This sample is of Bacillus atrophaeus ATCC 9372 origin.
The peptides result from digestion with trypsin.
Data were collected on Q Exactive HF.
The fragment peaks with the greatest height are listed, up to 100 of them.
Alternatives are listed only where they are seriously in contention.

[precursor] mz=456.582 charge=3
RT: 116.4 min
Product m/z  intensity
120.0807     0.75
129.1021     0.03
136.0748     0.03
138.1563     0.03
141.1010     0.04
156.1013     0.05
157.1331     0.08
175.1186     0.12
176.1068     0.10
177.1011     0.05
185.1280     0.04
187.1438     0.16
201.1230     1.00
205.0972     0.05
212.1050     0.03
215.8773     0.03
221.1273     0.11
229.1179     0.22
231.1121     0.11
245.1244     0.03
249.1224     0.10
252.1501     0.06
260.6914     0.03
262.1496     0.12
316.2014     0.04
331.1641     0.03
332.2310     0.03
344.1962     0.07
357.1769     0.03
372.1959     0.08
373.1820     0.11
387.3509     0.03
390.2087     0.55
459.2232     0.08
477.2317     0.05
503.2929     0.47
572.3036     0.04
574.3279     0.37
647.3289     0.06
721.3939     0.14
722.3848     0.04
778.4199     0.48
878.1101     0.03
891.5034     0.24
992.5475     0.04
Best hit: DIFTIGFAIQSR
Probability correct: 99%
Modifications: none | Elemental formula: C63H98N16O18 | Theoretical neutral mass: 1366.7245 Da | Bond coverage: 10 of 11 | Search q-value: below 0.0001 | Protein: Pyruvate carboxylase (BATR1942_05205, A0ABM5LVT0) | Position in protein: 338-349 | Precursor neutral mass: 1366.724 Da | Residues whose order the peaks leave open: D1-I2
Peak labels: 175.12 (y1), 262.15 (y2), 390.21 (y3), 503.29 (y4), 252.15 (y4(2+)), 574.33 (y5), 721.39 (y6), 778.42 (y7), 891.50 (y8), 992.55 (y9), 229.12 (b2), 477.23 (b4), 245.12 (y2-17), 372.20 (y3-18), 373.18 (y3-17), 459.22 (b4-18), 572.30 (b5-18), 201.12 (a2), 157.13 (int. AI-28), 177.10 (int. GF-28), 185.13 (int. AI), 205.10 (int. GF), 221.13 (int. FT-28), 231.11 (int. FT-18), 249.12 (int. FT), 120.08 (Imm-F)